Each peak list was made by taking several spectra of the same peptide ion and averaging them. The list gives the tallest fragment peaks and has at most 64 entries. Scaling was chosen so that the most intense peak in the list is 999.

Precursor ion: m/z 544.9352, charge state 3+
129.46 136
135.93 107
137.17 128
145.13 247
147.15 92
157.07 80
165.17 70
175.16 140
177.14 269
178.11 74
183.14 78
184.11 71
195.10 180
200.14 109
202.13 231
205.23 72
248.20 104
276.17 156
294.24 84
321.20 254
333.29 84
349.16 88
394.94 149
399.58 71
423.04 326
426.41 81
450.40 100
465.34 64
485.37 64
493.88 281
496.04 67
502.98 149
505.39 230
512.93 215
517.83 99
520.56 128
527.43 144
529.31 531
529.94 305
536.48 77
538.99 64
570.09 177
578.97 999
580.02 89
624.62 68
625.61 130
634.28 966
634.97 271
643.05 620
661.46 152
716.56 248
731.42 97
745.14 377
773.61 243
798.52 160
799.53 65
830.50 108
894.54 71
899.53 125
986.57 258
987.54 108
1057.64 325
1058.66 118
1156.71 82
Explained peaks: 147.15 -> y1 +K, 248.20 -> y2 +T, 505.39 -> y4 +PC(+57.02), 661.46 -> y5 +R, 798.52 -> y6 +H, 899.53 -> y7 +T, 450.40 -> y7++, 986.57 -> y8 +S, 493.88 -> y8++, 1057.64 -> y9 +A, 529.31 -> y9++, 1156.71 -> y10 +V, 578.97 -> y10++, 643.05 -> y11++ +Q, 716.56 -> y12++ +F, 745.14 -> y13++ +G, 773.61 -> y14++ +G, 145.13 -> b2 +SG, 202.13 -> b3 +G, 349.16 -> b4 +F, 321.20 -> a4, 538.99 -> precursor-H2O+++, 799.53 -> y6 isotope, 987.54 -> y8 isotope, 1058.66 -> y9 isotope
Match: SGGFQVASTHRPC(+57.02)TK
Certainty: secure
Elemental formula: C68H109N23O22S | Explained intensity: 51% | Bonds covered: 13 of 14 | Residues the ladder does not order: P12-C13

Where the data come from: Source organism: Zea mays. Fragmented using HCD. Fragment masses are of low resolution, good to about 0.5 m/z.